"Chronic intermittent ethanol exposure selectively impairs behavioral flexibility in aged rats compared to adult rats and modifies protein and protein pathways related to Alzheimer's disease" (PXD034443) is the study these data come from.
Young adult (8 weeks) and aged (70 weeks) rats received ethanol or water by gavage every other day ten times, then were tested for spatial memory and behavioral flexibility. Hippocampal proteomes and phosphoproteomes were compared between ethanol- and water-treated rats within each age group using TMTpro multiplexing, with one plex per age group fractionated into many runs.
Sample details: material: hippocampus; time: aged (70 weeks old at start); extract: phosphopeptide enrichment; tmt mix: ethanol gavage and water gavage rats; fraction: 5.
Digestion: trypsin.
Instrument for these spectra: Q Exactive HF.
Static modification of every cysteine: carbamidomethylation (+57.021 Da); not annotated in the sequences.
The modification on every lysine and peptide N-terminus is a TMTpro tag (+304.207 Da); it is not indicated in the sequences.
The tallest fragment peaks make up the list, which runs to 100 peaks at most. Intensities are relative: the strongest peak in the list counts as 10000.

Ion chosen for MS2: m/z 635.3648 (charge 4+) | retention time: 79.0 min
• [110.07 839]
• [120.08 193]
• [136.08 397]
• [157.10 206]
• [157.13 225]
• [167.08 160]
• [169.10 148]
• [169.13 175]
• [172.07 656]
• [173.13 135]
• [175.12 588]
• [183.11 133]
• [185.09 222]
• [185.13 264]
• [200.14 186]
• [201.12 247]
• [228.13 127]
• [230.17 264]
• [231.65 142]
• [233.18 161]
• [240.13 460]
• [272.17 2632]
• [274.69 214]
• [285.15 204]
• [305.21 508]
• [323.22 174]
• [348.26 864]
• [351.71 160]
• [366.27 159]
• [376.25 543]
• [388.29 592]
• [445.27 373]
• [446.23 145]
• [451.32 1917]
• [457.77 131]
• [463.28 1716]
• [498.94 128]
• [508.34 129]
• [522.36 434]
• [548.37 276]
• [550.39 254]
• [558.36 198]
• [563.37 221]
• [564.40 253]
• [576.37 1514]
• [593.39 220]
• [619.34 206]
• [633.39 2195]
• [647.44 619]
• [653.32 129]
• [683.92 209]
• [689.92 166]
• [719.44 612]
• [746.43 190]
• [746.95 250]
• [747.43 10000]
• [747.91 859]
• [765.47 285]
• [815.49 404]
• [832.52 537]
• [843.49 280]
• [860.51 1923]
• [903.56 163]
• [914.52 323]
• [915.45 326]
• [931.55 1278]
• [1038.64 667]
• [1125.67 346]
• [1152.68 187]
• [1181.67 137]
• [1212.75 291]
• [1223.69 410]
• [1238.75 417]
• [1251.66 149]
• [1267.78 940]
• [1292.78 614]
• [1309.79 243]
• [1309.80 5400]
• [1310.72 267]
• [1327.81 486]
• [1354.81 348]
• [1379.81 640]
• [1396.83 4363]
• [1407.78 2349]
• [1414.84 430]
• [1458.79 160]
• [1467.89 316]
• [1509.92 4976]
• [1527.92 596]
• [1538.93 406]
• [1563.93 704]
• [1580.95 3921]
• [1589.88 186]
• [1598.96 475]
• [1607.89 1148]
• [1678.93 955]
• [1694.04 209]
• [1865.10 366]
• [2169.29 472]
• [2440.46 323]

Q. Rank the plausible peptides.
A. ASIGNIALSPSPVRKS[Phospho]PR (prob. 0.95)

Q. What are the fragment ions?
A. [(175.12, "y1"), (272.17, "y2"), (1223.69, "y7"), (1310.72, "y8"), (1407.78, "y9"), (747.91, "y10++"), (498.94, "y10+++"), (1607.89, "y11"), (1678.93, "y12"), (376.25, "b1"), (463.28, "b2"), (576.37, "b3"), (633.39, "b4"), (747.43, "b5"), (860.51, "b6"), (931.55, "b7"), (563.37, "y7-H3PO4++"), (1212.75, "y8-H3PO4"), (1309.80, "y9-H3PO4"), (1396.83, "y10-H3PO4"), (1509.92, "y11-H3PO4"), (1589.88, "y11-H2O"), (1580.95, "y12-H3PO4"), (1694.04, "y13-H3PO4"), (1865.10, "y15-H3PO4"), (445.27, "b2-H2O"), (558.36, "b3-H2O"), (843.49, "b6-NH3"), (914.52, "b7-NH3"), (2169.29, "b16-H3PO4"), (348.26, "a1"), (548.37, "a3"), (719.44, "a5"), (832.52, "a6"), (903.56, "a7"), (157.10, "internal SP-CO"), (157.13, "internal IA-CO"), (167.08, "internal SP-H2O"), (172.07, "internal GN"), (173.13, "internal SI-CO"), (183.11, "internal SI-H2O"), (185.09, "internal SP"), (185.13, "internal IA"), (200.14, "internal NI-CO"), (201.12, "internal SI"), (228.13, "internal NI"), (285.15, "internal IGN"), (305.21, "cleaved tag")]

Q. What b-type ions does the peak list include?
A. b1, b2, b3, b4, b5, b6 and b7.

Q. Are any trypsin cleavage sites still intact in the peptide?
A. Yes, 2; the enzyme did not cut after R14 and K15.

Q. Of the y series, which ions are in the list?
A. y1, y2, y7, y8, y9, y10, y11 and y12.